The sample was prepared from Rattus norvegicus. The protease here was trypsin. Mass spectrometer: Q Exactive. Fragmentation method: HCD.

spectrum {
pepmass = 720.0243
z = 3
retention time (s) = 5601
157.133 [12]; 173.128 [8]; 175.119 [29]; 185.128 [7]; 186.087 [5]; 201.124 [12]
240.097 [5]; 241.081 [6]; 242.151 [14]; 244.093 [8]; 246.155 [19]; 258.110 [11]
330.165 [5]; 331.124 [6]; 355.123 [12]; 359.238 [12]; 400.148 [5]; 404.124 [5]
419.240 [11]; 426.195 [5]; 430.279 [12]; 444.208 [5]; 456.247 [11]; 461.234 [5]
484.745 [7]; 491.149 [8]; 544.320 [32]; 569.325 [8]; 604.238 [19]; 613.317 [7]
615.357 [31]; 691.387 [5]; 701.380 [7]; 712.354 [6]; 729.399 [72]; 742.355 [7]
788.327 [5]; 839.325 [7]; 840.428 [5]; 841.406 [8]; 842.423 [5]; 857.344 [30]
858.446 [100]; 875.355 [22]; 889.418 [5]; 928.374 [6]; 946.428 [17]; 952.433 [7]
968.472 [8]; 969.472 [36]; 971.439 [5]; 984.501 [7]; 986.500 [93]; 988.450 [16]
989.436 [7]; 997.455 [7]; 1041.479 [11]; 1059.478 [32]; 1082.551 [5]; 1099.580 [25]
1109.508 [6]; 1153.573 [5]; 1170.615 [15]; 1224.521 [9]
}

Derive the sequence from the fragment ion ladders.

With a charge of 3+, the precursor at m/z 720.0243 amounts to 2157.051 Da as a neutral molecule.

Reading from the C-terminal end, the y series starts at water plus a proton (19.018):
y1 175.119: +156.101 = R
y2 246.155: +71.036 = A
y3 359.238: +113.083 = L/I
y4 430.279: +71.041 = A
y5 544.320: +114.041 = N
y6 615.357: +71.037 = A
y7 729.399: +114.042 = N
y8 858.446: +129.047 = E
y9 986.500: +128.054 = Q
y10 1099.580: +113.080 = L/I
y11 1170.615: +71.035 = A
From the final y ion to the whole peptide (MH+): 987.44 = a stretch that the mass alone does not identify

b ladder (N-terminus first), start = proton (1.007):
b2 201.124: +200.117 = a gap, perhaps L/I + S, or T + V
b4 444.208: +243.084 = a gap, perhaps D + Q, or E + N, or G + W
b5 604.238: +160.030 = C(+57.02)
b7 788.327: +184.089 = a gap, perhaps P + S
b8 875.355: +87.028 = S
b10 1059.478: +184.123 = a gap, perhaps A + L/I

The complement of y 1170.615 lies 113.10 from b 875.355: L/I

The steps fix [200.117 Da][243.084 Da]C[+57.0215][184.089 Da]SLALQENANALAR, where a mass stands for residues that they leave open. Leu and Ile weigh the same, so both are written L.

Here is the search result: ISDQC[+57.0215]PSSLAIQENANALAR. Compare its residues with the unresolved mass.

Gap 200.117 -> IS (200.116)
Gap 243.084 -> DQ (243.086)
Gap 184.089 -> PS (184.085)
Its calculated mass is 2157.048 Da, and the precursor gives 2157.051.

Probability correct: 99%
Fragment ions: 175.119 y1, 246.155 y2, 359.238 y3, 430.279 y4, 544.320 y5, 615.357 y6, 729.399 y7, 858.446 y8, 986.500 y9, 1099.580 y10, 1170.615 y11, 201.124 b2, 444.208 b4, 604.238 b5, 788.327 b7, 875.355 b8, 1059.478 b10, 840.428 y8-H2O, 841.406 y8-NH3, 969.472 y9-NH3, 484.745 y9-H2O^2, 1082.551 y10-NH3, 426.195 b4-H2O, 857.344 b8-H2O, 173.128 a2, 157.133 LA-CO internal, 185.128 LA internal, 186.087 NA internal, 240.097 QE-H2O internal, 242.151 IQ internal, 244.093 DQ internal, 258.110 QE internal, 331.124 SDQ internal, 404.124 DQC[+57.0215] internal, 456.247 PSSLA internal, 569.325 PSSLAI internal